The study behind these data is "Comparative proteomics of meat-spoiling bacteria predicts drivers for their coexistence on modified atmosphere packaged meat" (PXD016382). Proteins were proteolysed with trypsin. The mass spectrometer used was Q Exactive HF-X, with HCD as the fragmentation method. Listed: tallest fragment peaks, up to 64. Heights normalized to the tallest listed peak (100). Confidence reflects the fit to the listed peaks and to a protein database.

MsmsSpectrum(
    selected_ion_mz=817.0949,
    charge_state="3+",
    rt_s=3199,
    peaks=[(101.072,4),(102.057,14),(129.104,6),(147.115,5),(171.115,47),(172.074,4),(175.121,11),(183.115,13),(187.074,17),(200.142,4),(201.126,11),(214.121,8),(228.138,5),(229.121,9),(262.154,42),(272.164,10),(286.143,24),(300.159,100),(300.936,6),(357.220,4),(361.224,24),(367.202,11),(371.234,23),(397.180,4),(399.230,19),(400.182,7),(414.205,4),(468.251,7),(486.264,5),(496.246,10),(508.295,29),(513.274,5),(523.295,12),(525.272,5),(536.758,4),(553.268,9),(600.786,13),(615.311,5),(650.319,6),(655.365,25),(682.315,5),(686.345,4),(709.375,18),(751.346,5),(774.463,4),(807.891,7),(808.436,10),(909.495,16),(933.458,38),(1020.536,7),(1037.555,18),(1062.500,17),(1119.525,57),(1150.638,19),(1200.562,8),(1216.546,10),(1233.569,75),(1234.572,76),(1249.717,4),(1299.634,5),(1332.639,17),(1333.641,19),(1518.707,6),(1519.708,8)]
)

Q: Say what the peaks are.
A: Imm-Q 101.072, Imm-E 102.057, y1-H2O 129.104, y1 147.115, y5++ 262.154, b3 357.220, y3 367.202, b4-H2O 468.251, b4 486.264, y5 523.295, b10++ 536.758, b11++ 600.786, b5 615.311, b12++ 650.319, b6 686.345, y6 709.375, y8 909.495, y9-NH3 1020.536, y9 1037.555, y10 1150.638, b11 1200.562, y11 1249.717, b12 1299.634

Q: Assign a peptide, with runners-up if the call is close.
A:
1) DKIEEATNGNQVIQTVWGVGYK (98%)
Probable co-eluting peptide: IGEVNGEDYFFVSR, charge 2, m/z 816.40; its peaks: b2 171.115, y1 175.121, b3 300.159, y3 361.224, b4 399.230, y4 508.295, b5 513.274, y5 655.365, y7 933.458, y8 1062.500, y9 1119.525, y10 1233.569, y11 1332.639, y13 1518.707